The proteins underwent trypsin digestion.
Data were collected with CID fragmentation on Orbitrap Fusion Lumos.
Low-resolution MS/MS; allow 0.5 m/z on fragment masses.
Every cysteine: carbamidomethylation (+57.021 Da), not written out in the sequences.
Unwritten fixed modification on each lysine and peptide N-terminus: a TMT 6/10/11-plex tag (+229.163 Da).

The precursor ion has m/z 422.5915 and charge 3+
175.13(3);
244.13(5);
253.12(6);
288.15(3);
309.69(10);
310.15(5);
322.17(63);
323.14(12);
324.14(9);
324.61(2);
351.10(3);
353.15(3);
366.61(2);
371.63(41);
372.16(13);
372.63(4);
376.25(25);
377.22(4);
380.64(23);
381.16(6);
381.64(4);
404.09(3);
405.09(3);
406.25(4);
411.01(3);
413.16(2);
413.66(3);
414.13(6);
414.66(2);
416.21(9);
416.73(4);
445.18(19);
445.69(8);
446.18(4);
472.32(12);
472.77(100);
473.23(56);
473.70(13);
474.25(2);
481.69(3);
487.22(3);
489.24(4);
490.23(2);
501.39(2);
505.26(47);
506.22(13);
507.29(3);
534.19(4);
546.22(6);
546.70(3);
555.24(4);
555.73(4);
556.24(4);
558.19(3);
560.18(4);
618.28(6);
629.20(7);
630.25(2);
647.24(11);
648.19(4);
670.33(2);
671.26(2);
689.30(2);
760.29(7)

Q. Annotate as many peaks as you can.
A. y1+ +K (376.25); y6++ (445.18); b2+ +FQ (505.26); b3+ +L (618.28); b3++ (309.69); y5-H2O++ (372.16); b2+ isotope (506.22)

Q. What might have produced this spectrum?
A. {"FQLSGQK": "85%", "other": "15%"}

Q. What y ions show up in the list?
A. y1 and y6.

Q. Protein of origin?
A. Pregnancy-specific beta-1-glycoprotein 11 (PSG11, Q9UQ72, Homo sapiens), residues 279 to 285 (shared; other genes: 5).

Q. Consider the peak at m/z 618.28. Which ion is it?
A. The ion observed at m/z 618.28 is b3+. It represents the first 3 residues (FQL), charge 1+.

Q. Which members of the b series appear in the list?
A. b2 and b3.